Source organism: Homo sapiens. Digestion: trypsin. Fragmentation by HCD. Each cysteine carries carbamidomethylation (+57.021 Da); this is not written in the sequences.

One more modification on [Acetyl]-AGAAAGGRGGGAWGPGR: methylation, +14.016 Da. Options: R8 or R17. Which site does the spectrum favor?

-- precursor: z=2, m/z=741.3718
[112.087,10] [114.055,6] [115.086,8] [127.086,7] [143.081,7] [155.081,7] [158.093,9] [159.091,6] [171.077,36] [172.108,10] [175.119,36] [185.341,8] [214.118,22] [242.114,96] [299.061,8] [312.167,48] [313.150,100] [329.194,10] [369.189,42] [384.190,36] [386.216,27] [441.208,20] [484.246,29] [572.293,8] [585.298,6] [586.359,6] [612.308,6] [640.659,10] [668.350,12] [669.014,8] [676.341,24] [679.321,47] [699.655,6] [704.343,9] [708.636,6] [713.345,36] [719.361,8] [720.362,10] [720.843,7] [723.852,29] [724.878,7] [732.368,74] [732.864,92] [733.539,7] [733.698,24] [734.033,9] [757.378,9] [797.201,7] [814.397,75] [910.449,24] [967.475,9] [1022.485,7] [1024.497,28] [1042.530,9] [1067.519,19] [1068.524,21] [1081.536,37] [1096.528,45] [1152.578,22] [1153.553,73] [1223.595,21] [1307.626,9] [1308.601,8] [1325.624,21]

ion(s): y9 at 814.397, b13 at 1096.528 and b14 at 1153.553 | fits: R8 | does not fit: R17. R8 is the site: [Acetyl]-AGAAAGGR[Methyl]GGGAWGPGR.

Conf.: 0.99
Explained peaks: 175.119 y1; 329.194 y3; 386.216 y4; 572.293 y5; 757.378 y8; 814.397 y9; 585.298 y13++; 114.055 b1; 171.077 b2; 242.114 b3; 313.150 b4; 384.190 b5; 441.208 b6; 668.350 b8; 910.449 b12; 1096.528 b13; 1153.553 b14; 1307.626 b16; 158.093 y1-NH3; 312.167 y3-NH3; 369.189 y4-NH3; 484.246 y10-NH3++; 1081.536 y12-NH3; 1223.595 y14-NH3; 612.308 y14-NH3++; 676.341 y16-NH3++; 143.081 a2; 214.118 a3; 732.368 precursor-H2O++; 732.864 precursor-NH3++; 127.086 internal GP-CO; 155.081 internal GP; 112.087 R-NH3 immonium; 159.091 W immonium